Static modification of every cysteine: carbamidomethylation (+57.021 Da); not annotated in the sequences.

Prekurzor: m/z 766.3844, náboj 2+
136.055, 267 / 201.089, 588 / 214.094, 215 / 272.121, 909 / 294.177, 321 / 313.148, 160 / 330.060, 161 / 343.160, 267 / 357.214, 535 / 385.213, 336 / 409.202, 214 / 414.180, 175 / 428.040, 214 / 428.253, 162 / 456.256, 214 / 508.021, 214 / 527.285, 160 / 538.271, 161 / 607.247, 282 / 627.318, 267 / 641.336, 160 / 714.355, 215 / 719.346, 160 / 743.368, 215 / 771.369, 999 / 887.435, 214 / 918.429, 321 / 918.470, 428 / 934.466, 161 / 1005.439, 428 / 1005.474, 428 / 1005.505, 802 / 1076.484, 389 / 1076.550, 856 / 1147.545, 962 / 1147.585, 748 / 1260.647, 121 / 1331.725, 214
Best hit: AEAIAASFGSFADFK (99%)
Calculated monoisotopic mass: 1530.7355 Da; Error: +12.3 ppm; Bonds covered: 11 of 14; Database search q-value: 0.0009; Source protein: Superoxide dismutase [Fe] (sodB, P0AGD5); Protein positions: 94-108; Taxon: Escherichia coli
Explained peaks:
b2: 201.089
b3: 272.121
y2: 294.177
a4: 357.214
b4: 385.213
y3: 409.202
b6: 527.285
y5: 627.318
y6: 714.355
b8-H2O: 743.368
y7: 771.369
b10-H2O: 887.435
y8: 918.429
y9: 1005.474
y10: 1076.484
y11: 1147.545
y12: 1260.647

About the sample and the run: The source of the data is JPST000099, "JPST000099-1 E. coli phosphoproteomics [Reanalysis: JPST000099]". The sample originates from Escherichia coli. Sample conditions: extract: phosphopeptide enrichment. The sample was digested using trypsin. Spectra from TripleTOF 5600.